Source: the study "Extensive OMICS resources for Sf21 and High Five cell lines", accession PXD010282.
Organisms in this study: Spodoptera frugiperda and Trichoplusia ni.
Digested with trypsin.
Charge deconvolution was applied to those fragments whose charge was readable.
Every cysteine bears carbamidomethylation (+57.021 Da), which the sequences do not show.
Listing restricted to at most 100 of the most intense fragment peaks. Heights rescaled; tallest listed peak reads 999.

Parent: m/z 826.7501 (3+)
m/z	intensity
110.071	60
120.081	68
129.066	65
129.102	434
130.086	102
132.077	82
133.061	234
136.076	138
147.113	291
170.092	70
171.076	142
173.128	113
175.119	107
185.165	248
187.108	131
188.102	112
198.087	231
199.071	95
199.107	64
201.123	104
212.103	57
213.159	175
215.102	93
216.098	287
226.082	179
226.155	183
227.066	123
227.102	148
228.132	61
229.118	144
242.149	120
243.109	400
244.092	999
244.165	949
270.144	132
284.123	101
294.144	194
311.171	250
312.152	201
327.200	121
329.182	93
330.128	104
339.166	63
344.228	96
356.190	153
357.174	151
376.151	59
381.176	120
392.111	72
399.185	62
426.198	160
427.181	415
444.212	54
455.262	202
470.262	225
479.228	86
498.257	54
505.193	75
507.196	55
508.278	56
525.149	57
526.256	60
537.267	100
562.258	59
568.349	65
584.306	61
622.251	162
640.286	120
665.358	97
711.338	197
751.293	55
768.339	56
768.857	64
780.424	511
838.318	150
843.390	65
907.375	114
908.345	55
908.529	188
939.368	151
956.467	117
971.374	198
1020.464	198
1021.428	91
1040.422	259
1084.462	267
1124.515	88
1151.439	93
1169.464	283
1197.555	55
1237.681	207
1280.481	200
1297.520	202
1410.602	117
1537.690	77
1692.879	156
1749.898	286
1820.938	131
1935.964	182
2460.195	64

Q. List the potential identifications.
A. QSIDVDAGPETQSEIKPVNPEPK (99%)

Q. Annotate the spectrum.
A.
y1 147.113
y2 244.165
y3++ 187.108
y4 470.262
y5 584.306
y7 780.424
y11 1237.681
y15 1692.879
y16 1749.898
y17 1820.938
y18 1935.964
b2 216.098
b3 329.182
b4 444.212
y1-H2O 129.102
y1-NH3 130.086
y2-H2O 226.155
y6-H2O 665.358
b2-H2O 198.087
b2-NH3 199.071
b3-H2O 311.171
b3-NH3 312.152
b4-H2O 426.198
b4-NH3 427.181
b5-NH3 526.256
a2 188.102
int(DAG) 244.092
int(GPE) 284.123
int(DVD) 330.128
int(PVNPE) 537.267

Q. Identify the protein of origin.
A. Activating transcription factor 7-interacting protein 1 (LOC118272496, A0A9R0D8Z8, Spodoptera frugiperda), residues 57 to 79; the same sequence is also encoded elsewhere (other genes: 2).